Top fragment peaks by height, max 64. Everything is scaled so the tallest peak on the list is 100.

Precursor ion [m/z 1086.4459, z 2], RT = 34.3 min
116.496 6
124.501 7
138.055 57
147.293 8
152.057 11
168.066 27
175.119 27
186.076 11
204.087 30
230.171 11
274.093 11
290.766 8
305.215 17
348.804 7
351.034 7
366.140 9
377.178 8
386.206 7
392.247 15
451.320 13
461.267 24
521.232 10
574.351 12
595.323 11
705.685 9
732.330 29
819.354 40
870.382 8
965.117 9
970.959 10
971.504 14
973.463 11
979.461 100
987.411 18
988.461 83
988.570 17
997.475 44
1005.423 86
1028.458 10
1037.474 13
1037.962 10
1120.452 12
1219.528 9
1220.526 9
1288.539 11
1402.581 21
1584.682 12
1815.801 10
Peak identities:
mz,ion
1005.423,y10
819.354,y8
732.330,y7
175.119,y1
461.267,b2-H3PO4
1402.581,y14-H3PO4
987.411,y10-H2O
305.215,cleaved tag
392.247,b1
1120.452,y11
574.351,b3-H3PO4
1288.539,y13-H3PO4
521.232,y5
1220.526,y12 13C
1219.528,y12
377.178,y3
Matches:
  (+304.21)-SS(+79.97)INS(+79.97)VDGESPNGSSDR [probable]
Elemental formula: C73[13C]7H133N23[15N]2O41P2
Theoretical neutral mass: 2170.8742 Da
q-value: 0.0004
From protein: TBC1 domain family member 23 (TBC1D23, Q9NUY8)
Position in protein: 465-481
Residues whose order the peaks leave open: S2-S5, G8-E9, P11-N12, G13-S14, S15-D16

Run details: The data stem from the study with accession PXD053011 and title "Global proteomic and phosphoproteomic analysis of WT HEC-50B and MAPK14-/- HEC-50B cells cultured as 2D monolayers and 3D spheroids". Sample organism: Homo sapiens. Conditions of this sample: strain: HEC-50B; material: cells; time: 12 days culture; extract: phosphopeptides (Fe-NTA enrichment); mixed conditions: wild type and MAPK14 knockout, 2D monolayer and 3D spheroid; fraction: 1. Protein cleavage by trypsin. Fragment spectra were generated by HCD and measured on Orbitrap Exploris 480.